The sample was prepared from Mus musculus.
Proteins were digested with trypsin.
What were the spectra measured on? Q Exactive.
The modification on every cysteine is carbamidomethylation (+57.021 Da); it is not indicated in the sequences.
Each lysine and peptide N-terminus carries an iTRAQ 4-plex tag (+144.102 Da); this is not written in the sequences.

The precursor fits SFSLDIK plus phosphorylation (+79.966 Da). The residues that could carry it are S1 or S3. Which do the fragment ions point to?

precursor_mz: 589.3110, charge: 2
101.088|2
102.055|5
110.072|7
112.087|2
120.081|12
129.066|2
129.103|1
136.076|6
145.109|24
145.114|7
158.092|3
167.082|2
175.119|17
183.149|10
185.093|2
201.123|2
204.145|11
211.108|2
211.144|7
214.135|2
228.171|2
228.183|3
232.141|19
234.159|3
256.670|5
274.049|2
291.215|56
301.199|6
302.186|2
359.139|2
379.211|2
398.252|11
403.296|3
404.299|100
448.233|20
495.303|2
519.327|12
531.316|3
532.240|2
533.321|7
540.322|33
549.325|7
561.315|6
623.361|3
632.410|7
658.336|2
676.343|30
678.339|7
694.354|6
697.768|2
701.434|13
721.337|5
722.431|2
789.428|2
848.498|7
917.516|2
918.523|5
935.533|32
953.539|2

The signal assigned to b1 at 232.141 and b2 at 379.211 is compatible with S3 and not with S1. S3 carries the modification: SFS[Phospho]LDIK.

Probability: 0.99
Peak annotations: y1 = 291.215, y2 = 404.299, y3 = 519.327, y4 = 632.410, b1 = 232.141, b2 = 379.211, y5-H3PO4 = 701.434, y6-H3PO4 = 848.498, b3-H3PO4 = 448.233, b4-H3PO4 = 561.315, b5-H3PO4 = 676.343, b6-H3PO4 = 789.428, a1 = 204.145, precursor-H3PO4 2+ = 540.322, imm. F = 120.081, intact tag = 145.109